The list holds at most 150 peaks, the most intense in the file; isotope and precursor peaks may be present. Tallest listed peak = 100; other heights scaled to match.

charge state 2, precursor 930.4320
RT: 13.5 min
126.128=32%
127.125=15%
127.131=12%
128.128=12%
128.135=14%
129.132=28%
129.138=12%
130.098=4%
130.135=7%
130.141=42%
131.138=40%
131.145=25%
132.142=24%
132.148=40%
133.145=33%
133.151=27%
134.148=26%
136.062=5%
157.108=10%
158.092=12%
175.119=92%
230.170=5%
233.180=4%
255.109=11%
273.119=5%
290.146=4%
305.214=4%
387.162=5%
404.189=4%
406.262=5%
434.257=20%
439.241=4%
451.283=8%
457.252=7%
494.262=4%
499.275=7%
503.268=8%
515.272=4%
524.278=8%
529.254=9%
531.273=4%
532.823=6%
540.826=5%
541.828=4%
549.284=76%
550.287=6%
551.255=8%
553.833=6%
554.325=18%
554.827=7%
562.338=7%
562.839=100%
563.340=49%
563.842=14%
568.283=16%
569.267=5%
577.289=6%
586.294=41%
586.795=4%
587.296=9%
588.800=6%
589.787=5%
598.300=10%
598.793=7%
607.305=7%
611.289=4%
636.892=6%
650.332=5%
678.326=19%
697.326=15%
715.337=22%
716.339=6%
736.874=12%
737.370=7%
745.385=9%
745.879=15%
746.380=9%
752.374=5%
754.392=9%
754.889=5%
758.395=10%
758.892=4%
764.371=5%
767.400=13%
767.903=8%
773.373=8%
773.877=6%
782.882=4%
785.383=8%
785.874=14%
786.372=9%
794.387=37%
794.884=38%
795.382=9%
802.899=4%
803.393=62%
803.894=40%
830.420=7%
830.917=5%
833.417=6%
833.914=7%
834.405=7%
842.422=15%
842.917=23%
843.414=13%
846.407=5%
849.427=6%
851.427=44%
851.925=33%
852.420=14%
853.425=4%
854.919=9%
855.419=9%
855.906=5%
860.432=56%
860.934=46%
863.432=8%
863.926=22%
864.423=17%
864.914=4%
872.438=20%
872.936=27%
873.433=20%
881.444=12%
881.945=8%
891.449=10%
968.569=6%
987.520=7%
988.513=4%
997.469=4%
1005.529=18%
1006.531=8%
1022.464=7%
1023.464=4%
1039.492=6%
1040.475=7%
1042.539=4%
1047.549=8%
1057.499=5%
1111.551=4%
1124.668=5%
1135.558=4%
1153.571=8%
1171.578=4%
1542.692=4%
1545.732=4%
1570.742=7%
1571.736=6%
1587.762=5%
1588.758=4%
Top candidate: [+304.2071]-EDEGRRES[+79.9663]INDR (confidence 0.99)
Mods: a TMTpro tag on the N-terminus and phosphorylation on S8
Molecular formula: C64[13C]7H120N23[15N]2O31P
Share of listed intensity explained: 44%
Cleavages seen: 9 of 11
Source protein: Tyrosine-protein kinase BAZ1B (Baz1b, Q9Z277)
Position in protein: 182-193
Order not shown by the fragments: G4-R5, S8-I9
Fragment annotation:
175.119  y1
549.284  b2
130.141  reporter
586.294  y5-H3PO4
131.138  reporter
132.148  reporter
794.884  b11-H3PO4^2 M+1
794.387  b11-H3PO4^2
133.145  reporter
126.128  reporter
129.132  reporter
133.151  reporter
134.148  reporter
131.145  reporter
132.142  reporter
715.337  y6-H3PO4
434.257  b1
678.326  b3
127.125  reporter
128.135  reporter
128.128  reporter
736.874  b10-H3PO4^2
158.092  y1-NH3
129.138  reporter
881.444  prec-H3PO4^2
127.131  reporter
157.108  y1-H2O
891.449  b5
795.382  b11-H3PO4^2 M+2
587.296  y5-H3PO4 M+1
1047.549  b6
524.278  b6^2
881.945  prec-H3PO4^2 M+1
499.275  int(EGRR)
737.370  b10-H3PO4^2 M+1
607.305  y10-H3PO4^2
130.135  reporter
716.339  y6-H3PO4 M+1
550.287  b2 M+1
588.800  b7^2
406.262  a1
650.332  a3
273.119  y2-NH3
1587.762  b11-H3PO4
387.162  y3-NH3
305.214  intact tag
1588.758  b11-H3PO4 M+1
531.273  b2-H2O
290.146  y2
404.189  y3
515.272  b6-H2O^2

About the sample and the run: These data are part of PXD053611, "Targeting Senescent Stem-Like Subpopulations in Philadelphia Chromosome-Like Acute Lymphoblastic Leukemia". The origin of the sample is Mus musculus. Conditions of this sample: run type: fraction series; material: leukemia cells from xenograft; health: CRLF2-rearranged Ph-like B-cell acute lymphoblastic leukemia; treatment: ruxolitinib in vivo; extract: TiO2 phosphopeptide enrichment; mixed channels: ruxolitinib 0, 3, 7, 28, 56 days in two xenograft models; fraction: 2. Peptides were produced with trypsin as the protease. Acquisition: HCD on Q Exactive HF.